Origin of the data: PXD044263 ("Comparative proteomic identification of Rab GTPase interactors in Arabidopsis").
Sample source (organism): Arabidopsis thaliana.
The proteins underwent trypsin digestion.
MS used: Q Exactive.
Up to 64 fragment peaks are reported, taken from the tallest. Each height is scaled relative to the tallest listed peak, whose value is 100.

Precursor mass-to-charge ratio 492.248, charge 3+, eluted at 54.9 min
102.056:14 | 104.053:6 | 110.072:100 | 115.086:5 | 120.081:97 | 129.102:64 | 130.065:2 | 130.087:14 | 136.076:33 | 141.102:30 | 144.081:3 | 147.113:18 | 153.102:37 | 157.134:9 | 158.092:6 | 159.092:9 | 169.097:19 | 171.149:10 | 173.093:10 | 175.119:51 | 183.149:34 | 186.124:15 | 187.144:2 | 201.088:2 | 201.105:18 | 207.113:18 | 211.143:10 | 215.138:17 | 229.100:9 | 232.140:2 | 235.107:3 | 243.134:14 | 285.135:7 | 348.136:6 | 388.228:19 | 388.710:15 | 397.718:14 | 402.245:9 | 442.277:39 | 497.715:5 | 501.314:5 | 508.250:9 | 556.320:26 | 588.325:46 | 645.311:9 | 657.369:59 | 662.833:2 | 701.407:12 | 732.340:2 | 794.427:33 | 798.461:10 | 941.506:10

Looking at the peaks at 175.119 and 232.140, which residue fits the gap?
The gap is 57.021, which matches glycine (G), residue mass 57.021.

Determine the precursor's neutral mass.
1473.722 Da, i.e. (m/z − 1.00728) × 3.

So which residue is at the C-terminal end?
Residue: arginine (R).

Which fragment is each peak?
175.12  y1
232.14  y2
442.28  y4
556.32  y5
657.37  y6
794.43  y7
397.72  y7++
169.10  b2
158.09  y1-NH3
388.71  y7-H2O++
645.31  y11-NH3++
141.10  a2
183.15  internal-PL-CO
201.11  internal-PM-CO
207.11  internal-SF-CO
211.14  internal-PL
229.10  internal-PM
235.11  internal-SF
285.14  internal-FH
104.05  M immonium
110.07  H immonium
120.08  F immonium

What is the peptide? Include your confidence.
{"APMSFFHTNPLGR": 0.99}
Probably co-isolated: LAPLWVGAR/2 at m/z 491.79, with y4 402.25, y5 588.33, y6 701.41, y7 798.46